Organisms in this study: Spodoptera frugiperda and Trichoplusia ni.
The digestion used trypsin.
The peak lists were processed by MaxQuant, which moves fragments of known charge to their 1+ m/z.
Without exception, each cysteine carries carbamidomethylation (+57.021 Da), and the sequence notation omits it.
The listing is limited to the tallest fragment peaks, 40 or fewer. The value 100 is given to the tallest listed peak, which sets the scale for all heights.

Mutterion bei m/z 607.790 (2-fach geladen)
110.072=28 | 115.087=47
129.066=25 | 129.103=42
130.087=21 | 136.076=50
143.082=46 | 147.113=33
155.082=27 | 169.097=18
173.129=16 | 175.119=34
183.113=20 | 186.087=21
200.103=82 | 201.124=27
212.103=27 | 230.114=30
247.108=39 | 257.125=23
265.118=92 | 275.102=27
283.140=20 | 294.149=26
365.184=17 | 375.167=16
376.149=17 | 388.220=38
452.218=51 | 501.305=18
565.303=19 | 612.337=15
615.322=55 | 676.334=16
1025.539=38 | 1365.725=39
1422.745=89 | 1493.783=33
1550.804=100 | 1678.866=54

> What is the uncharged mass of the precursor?
Take the m/z, subtract 1.00728, multiply what remains by 2, and you get 1213.565 Da.

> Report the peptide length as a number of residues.
The peptide has 10 residues.

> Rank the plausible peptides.
EYTQQISAM(+15.99)K, 0.99

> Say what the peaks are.
129.103,y1-H2O
130.087,y1-NH3
136.076,Imm-Y
147.113,y1
265.118,a2
275.102,b2-H2O
294.149,y2
365.184,y3
376.149,b3-H2O
388.220,y4-CH4SO
452.218,y4
501.305,y5-CH4SO
565.303,y5
676.334,y6-NH3

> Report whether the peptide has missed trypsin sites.
The peptide contains none.

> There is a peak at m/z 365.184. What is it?
The signal at m/z 365.184 is annotated y3: the last 3 residues (AMK), charge 1+.

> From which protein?
LOW QUALITY PROTEIN: uncharacterized protein LOC118282030 (LOC118282030, A0A9R0F1Y5, Spodoptera frugiperda), residues 1184 to 1193; the same sequence is also encoded elsewhere (other genes: 2).